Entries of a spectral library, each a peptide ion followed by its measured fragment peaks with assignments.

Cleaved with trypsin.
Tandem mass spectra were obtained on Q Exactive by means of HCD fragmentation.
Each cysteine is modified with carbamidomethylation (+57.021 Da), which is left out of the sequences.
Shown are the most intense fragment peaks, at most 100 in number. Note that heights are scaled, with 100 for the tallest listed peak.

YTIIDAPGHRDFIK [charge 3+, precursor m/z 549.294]
{119.049, 9}
{120.073, 7}
{120.080, 53} "F immonium"
{129.053, 6}
{129.065, 8}
{129.094, 6}
{129.102, 59} "y1-H2O"
{130.085, 19} "y1-NH3"
{135.079, 17}
{136.075, 100} "Y immonium"
{141.100, 6}
{143.117, 15}
{147.112, 35} "y1"
{152.908, 5}
{155.081, 5}
{157.097, 6}
{157.132, 15}
{158.009, 7}
{159.091, 7}
{164.932, 6}
{165.075, 15}
{167.056, 7}
{169.097, 7}
{169.132, 12}
{171.111, 7}
{171.148, 8}
{173.128, 17}
{174.003, 12}
{175.118, 28}
{183.113, 9}
{185.128, 7}
{185.164, 16}
{187.069, 8}
{187.107, 6}
{187.143, 22}
{192.100, 35}
{198.087, 6}
{199.179, 43}
{200.137, 12}
{201.123, 14}
{214.117, 7}
{215.137, 22}
{219.147, 9}
{221.128, 8}
{227.174, 16}
{228.134, 8}
{229.117, 14}
{229.139, 11}
{233.131, 12}
{233.162, 10}
{237.122, 27} "a2"
{239.094, 21}
{242.147, 8}
{247.106, 17} "b2-H2O"
{249.123, 7}
{249.159, 11}
{251.122, 31}
{258.143, 7}
{260.195, 11} "y2"
{265.117, 15} "b2"
{267.146, 6}
{294.181, 7}
{299.150, 9}
{306.007, 6}
{321.128, 27}
{335.107, 32}
{342.202, 7} "internal IID"
{343.091, 7}
{361.061, 13}
{369.123, 9}
{397.086, 8}
{403.206, 10}
{411.222, 8}
{485.266, 31} "y8^2"
{519.742, 9}
{520.784, 17} "y9^2"
{521.286, 18} "y9^2 isotope"
{528.314, 9}
{554.154, 9}
{554.238, 8}
{560.795, 10}
{578.295, 14} "y10^2"
{578.801, 15} "y10^2 isotope"
{595.267, 15}
{618.356, 14}
{634.840, 24} "y11^2"
{691.377, 23} "y12^2"
{713.424, 11}
{742.396, 13}
{805.399, 12}
{815.465, 18}
{835.422, 8}
{836.428, 9}
{839.394, 11}
{873.476, 15}
{878.503, 13}
{969.523, 41} "y8"
{1155.594, 16} "y10"
{1271.803, 10}
{1615.040, 11}
Confidence in the match: 99%